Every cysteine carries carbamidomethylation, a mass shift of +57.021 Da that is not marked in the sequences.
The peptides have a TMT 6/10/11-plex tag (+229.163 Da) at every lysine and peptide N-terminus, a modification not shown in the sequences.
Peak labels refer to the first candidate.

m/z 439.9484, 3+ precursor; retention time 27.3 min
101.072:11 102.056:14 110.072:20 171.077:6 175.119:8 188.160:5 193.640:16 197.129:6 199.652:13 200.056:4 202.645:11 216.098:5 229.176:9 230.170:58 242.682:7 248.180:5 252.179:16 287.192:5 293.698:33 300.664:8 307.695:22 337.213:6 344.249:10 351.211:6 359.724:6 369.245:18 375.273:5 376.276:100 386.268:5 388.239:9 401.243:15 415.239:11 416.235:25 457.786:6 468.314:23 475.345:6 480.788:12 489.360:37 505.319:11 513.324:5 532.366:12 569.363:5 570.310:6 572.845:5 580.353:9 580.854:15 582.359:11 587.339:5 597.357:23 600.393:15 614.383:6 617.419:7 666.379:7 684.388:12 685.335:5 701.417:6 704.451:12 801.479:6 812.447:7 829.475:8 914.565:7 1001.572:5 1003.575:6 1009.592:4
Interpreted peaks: y1 at 376.28, y2 at 489.36, y3 at 617.42, y4 at 704.45, b1 at 386.27, b1²⁺ at 193.64, b3 at 614.38, b3²⁺ at 307.70, b4 at 701.42, b4²⁺ at 351.21, b5 at 829.48, b5²⁺ at 415.24, y3-NH3 at 600.39, b2-NH3 at 468.31, b3-NH3 at 597.36, b4-NH3 at 684.39, b5-NH3 at 812.45, a5 at 801.48, int. SQ at 216.10, immonium Q at 101.07, immonium E at 102.06, whole tag at 230.17
Assignment: RVESQLK (0.99)
Modifications: only the fixed ones; Calculated mass: 1316.8182 Da; Error: +3.9 ppm; Explained intensity: 51%; Cleavages seen: 5 of 6; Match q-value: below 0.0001; Protein match: Aspartate aminotransferase, mitochondrial (Got2, P05202); Protein's organism: Mus musculus; Observed mass: 1316.823 Da; Residues the ladder does not order: V2-E3

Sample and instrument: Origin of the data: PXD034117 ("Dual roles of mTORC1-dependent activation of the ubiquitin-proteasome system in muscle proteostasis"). Source species: Mus musculus. Conditions of this sample: material: skeletal muscle. Digest: trypsin. The mass spectrometer used for acquisition was Q Exactive HF.